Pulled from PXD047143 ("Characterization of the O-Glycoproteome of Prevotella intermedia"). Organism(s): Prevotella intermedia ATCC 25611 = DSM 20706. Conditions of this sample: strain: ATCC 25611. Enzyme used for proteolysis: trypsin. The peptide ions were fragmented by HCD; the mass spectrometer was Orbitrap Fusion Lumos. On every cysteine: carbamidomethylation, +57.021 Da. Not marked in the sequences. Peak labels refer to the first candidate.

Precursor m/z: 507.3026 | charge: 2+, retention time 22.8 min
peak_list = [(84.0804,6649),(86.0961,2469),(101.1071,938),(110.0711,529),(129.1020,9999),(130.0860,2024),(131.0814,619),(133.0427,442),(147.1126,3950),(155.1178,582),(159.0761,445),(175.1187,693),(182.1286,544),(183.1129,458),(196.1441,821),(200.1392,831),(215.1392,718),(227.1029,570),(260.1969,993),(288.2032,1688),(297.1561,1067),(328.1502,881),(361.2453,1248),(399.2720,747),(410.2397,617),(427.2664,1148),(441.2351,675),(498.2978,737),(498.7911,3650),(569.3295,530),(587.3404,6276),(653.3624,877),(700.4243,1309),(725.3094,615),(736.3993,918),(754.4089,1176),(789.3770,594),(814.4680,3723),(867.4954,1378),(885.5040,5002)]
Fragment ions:
147.1126 → y1
260.1969 → y2
361.2453 → y3
587.3404 → y5
700.4243 → y6
814.4680 → y7
885.5040 → y8
200.1392 → b2
427.2664 → b4
653.3624 → b6
754.4089 → b7
867.4954 → b8
129.1020 → y1-H2O
130.0860 → y1-NH3
569.3295 → y5-H2O
182.1286 → b2-H2O
183.1129 → b2-NH3
297.1561 → b3-NH3
410.2397 → b4-NH3
736.3993 → b7-H2O
101.1071 → a1
399.2720 → a4
498.2978 → parent-H2O++
498.7911 → parent-NH3++
215.1392 → internal TL
227.1029 → internal PE
328.1502 → internal PET
441.2351 → internal LPET
84.0804 → immonium K-NH3
86.0961 → immonium L/I
Hits: {"KANLPETLK": 0.99}
Formula: C45H80N12O14
Calculated monoisotopic mass: 1012.5917 Da
Neutral mass: 1012.591 Da